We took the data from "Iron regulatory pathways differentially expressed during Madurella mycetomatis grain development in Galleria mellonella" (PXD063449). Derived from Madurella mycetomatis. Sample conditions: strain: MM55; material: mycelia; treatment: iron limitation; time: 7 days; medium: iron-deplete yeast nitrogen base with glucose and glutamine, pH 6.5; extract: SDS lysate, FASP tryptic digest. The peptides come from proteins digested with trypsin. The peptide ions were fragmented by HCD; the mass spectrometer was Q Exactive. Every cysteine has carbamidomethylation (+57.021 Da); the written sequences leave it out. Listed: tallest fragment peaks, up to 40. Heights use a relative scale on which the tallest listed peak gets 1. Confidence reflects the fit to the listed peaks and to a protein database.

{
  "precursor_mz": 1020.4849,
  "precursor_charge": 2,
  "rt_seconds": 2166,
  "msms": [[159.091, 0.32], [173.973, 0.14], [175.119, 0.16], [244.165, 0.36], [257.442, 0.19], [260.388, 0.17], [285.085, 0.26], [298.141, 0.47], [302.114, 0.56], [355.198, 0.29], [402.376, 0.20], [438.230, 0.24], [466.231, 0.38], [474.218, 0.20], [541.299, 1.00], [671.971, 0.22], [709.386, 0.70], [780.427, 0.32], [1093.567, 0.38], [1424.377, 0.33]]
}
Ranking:
#1 WDVASTDTAGGQAAPAPAEPK [90%]
Molecular formula: C88H134N24O32
Share of listed intensity explained: 69%
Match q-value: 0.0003
Species: Madurella mycetomatis
Observed mass: 2038.955 Da
Stretches of unproven order: W1-D2, V3-A9, G10-A13, P15-A16, P17-E19, P20-K21
Fragment assignments: 159.091: immonium W, 244.165: y2, 298.141: internal-PAE, 302.114: b2, 355.198: y3-H2O, 466.231: internal-PAPAE, 541.299: y5, 709.386: y7, 780.427: y8, 1093.567: y12